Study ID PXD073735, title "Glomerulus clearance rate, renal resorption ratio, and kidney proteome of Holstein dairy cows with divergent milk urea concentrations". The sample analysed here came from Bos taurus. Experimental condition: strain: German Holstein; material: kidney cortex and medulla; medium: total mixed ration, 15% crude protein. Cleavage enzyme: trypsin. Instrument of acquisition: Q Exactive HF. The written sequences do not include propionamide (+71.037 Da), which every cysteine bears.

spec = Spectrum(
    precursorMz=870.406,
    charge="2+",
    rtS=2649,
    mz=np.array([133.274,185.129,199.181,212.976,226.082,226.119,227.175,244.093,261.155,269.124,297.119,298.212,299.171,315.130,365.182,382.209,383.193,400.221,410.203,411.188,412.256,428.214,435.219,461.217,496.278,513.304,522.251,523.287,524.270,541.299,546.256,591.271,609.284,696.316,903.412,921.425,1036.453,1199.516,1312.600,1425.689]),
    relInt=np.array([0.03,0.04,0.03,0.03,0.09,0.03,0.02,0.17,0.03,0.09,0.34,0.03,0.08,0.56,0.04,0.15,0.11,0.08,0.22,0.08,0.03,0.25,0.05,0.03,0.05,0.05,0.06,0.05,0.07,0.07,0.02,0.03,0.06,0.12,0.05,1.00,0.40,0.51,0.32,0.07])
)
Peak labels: 261.155: y2 +NK, 435.219: y4 +SS, 522.251: y5 +S, 609.284: y6 +S, 696.316: y7 +S, 921.425: y9 +PQ, 461.217: y9^2, 1036.453: y10 +D, 1199.516: y11 +Y, 1312.600: y12 +L, 1425.689: y13 +L, 244.093: b2 +EN, 315.130: b3 +A, 428.214: b4 +L, 541.299: b5 +L, 591.271: y6-H2O, 903.412: y9-H2O, 226.082: b2-H2O, 297.119: b3-H2O, 410.203: b4-H2O, 411.188: b4-NH3, 523.287: b5-H2O, 524.270: b5-NH3, 400.221: a4, 513.304: a5, 185.129: int AL, 199.181: int LL-CO, 226.119: int PQ, 227.175: int LL, 298.212: int ALL, 299.171: int NAL, 412.256: int NALL
Peptide: ENALLYDPQSSSSSNK
Posterior probability: 99%
Close rivals: none in contention
PTMs: none; Elemental formula: C72H114N20O30; Calculated mass: 1738.8010 Da; Bonds covered: 11 of 15; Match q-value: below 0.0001; Observed mass: 1738.797 Da